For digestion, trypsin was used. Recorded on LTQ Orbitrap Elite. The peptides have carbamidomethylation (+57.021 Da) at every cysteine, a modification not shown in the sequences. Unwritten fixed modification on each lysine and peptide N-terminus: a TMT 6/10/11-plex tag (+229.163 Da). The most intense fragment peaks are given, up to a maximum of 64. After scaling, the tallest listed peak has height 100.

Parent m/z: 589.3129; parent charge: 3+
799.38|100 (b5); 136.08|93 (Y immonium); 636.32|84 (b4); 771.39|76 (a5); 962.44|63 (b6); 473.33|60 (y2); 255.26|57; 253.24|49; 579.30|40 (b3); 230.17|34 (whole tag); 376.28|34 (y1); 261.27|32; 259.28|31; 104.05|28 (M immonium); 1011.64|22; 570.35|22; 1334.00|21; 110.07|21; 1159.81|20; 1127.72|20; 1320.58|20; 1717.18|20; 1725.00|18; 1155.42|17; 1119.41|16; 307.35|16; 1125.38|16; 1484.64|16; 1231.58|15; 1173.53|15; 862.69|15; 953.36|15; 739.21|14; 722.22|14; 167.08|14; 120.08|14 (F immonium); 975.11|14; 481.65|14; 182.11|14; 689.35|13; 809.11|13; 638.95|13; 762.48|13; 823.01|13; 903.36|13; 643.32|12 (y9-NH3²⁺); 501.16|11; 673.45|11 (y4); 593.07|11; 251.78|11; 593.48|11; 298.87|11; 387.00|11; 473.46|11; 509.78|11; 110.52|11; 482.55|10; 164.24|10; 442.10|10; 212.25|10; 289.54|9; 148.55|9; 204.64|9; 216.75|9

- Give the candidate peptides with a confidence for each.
  FSDGYYMLSPK, probability 0.99

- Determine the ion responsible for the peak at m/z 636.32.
  m/z 636.32: b4, the first 4 residues (FSDG), charge 1+.

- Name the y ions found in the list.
  y1, y2 and y4.

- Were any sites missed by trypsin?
  No missed sites.

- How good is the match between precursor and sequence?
  The computed m/z is 589.3127; the error is therefore +0.4 ppm.